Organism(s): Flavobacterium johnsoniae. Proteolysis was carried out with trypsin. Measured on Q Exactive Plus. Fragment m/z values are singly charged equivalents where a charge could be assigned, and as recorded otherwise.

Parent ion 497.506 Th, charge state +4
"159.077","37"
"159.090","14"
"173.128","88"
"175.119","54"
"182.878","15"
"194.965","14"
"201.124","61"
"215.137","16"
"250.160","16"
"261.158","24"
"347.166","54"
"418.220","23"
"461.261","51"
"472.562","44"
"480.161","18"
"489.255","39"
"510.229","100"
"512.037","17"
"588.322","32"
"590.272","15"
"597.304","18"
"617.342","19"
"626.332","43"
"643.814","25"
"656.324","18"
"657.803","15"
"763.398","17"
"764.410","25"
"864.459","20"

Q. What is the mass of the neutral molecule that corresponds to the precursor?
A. The m/z less the proton mass (1.00728), all multiplied by 4, is 1985.995 Da.

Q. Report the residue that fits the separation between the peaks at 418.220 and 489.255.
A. Measured gap 71.035 versus residue mass 71.037: a match to alanine (A).

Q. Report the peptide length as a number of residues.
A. It contains 16 residues.

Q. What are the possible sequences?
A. RFNAVIYKEENLYGDR
Conf.: 99%

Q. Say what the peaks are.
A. 175.12 y1+, 347.17 y3+, 418.22 b3+, 461.26 a4+, 489.26 b4+, 510.23 y4+, 588.32 b5+, 864.46 b7+

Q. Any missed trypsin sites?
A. Yes, 2: after R1 and K8.

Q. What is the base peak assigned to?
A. At m/z 510.229 the ion is y4+, which denotes the last 4 residues (YGDR), charge 1+.

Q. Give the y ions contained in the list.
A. y1, y3 and y4.